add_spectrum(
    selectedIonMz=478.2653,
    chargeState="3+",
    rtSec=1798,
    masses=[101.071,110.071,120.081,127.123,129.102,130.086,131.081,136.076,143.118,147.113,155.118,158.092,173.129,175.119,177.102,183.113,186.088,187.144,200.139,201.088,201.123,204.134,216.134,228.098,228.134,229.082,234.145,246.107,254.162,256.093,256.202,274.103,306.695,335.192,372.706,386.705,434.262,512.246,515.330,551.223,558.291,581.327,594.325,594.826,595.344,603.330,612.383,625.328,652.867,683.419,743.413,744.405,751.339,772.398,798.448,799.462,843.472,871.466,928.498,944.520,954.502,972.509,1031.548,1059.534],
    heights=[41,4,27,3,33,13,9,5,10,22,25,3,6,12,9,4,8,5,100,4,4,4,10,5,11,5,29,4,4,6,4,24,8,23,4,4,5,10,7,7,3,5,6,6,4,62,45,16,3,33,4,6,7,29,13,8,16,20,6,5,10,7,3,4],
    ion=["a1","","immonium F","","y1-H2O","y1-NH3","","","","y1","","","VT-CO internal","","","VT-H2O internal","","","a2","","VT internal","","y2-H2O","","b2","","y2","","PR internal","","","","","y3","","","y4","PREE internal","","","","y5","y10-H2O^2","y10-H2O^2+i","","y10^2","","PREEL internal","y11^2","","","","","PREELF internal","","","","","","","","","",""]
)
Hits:
1) [+57.0215]-AVPREELFVTSK, probability 85%
2) other, probability 15%
Modifications: carbamidomethylation on the N-terminus | Elemental formula: C64H105N17O20 | Calculated mass: 1431.7722 Da | Precursor error: +1.3 ppm | Explained intensity: 56% | Bond coverage: 7 of 11 | Observed mass: 1431.774 Da | Order not shown by the fragments: P3-L7

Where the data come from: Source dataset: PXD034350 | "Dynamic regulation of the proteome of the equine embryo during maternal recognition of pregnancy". The sample is from Equus caballus. The study examines how the proteome and transcriptome of the equine embryo change during maternal recognition of pregnancy. Embryos were collected by uterine flushing from mares on days 10 to 13 after ovulation, and proteins were compared mainly between small (≤5 mm) and large (≥7 mm) embryos. The sample: material: embryo (conceptus). Proteolysis: trypsin. Recorded with HCD fragmentation (instrument: Q Exactive HF).